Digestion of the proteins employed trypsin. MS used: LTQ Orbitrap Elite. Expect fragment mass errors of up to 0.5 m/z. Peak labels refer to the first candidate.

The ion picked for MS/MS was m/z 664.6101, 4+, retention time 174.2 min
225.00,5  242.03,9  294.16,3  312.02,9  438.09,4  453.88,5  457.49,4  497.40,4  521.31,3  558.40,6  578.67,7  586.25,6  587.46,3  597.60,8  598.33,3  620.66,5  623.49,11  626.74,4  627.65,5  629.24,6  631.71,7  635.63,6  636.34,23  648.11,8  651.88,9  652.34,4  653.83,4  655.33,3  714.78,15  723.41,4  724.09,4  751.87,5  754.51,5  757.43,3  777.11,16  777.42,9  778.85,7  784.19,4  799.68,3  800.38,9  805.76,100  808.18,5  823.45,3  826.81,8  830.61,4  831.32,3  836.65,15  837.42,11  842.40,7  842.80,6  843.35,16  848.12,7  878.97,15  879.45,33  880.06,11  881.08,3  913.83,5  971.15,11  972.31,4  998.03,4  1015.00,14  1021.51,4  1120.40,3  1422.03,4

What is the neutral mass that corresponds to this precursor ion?
It is 2654.411 Da, since (m/z − 1.00728) × 4 gives that value.

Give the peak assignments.
453.88 y7++; 1021.51 y8+ +D; 830.61 y13++; 879.45 y14++ +P; 971.15 y16++ +AI; 1015.00 y17++ +S; 714.78 y18+++ +L; 805.76 y21+++ +SGE; 242.03 b2+ +IQ; 312.02 b3-NH3+

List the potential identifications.
1. IQSGELSAIPHQLIM[Oxidation]DKIYDVLR [99%]

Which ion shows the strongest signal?
Identity of m/z 805.76: y21+++ - the last 21 residues (SGELSAIPHQLIMDKIYDVLR), charge 3+.

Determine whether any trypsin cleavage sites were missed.
1, namely after K17.

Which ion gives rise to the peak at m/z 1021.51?
The peak at m/z 1021.51 comes from y8+, that is, the last 8 residues (DKIYDVLR), charge 1+.